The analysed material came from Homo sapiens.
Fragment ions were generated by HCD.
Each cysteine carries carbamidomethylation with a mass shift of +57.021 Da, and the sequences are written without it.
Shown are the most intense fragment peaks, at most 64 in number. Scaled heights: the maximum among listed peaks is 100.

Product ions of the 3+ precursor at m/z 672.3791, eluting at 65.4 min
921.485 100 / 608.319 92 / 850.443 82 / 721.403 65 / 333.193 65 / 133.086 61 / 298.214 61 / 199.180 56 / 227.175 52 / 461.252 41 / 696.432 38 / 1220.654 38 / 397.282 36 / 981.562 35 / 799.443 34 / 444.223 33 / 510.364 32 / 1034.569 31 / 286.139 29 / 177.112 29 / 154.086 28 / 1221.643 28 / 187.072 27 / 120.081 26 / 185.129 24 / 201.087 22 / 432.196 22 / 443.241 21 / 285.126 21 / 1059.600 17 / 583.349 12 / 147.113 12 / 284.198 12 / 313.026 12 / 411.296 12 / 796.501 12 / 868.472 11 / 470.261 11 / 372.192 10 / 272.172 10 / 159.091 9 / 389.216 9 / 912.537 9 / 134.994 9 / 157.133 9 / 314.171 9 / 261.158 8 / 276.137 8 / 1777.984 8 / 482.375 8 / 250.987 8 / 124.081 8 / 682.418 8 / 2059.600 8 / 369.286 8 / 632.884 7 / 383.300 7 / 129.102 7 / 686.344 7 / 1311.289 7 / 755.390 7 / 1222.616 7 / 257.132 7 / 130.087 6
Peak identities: 147.113: y1, 333.193: y2, 461.252: y3, 608.319: y4, 721.403: y5, 850.443: y6, 921.485: y7, 1034.569: y8, 227.175: b2, 298.214: b3, 411.296: b4, 510.364: b5, 696.432: b7, 981.562: b10, 129.102: y1-H2O, 130.087: y1-NH3, 443.241: y3-H2O, 444.223: y3-NH3, 199.180: a2, 383.300: a4, 157.133: internal LA-CO, 185.129: internal LA, 187.072: internal GE, 201.087: internal AE, 261.158: internal LF, 276.137: internal FQ, 284.198: internal ALV, 286.139: internal VGE, 314.171: internal ELA, 389.216: internal LFQ, 397.282: internal LALV, 120.081: imm(F), 159.091: imm(W)
Putative peptide: LLALVGEVGELAELFQWK - 99%
Modified residues: none
Calculated mass: 2014.1139 Da
Backbone bonds with an ion: 13 of 17
Protein's organism: Homo sapiens
Residues whose order the peaks leave open: G6-E7, V8-E10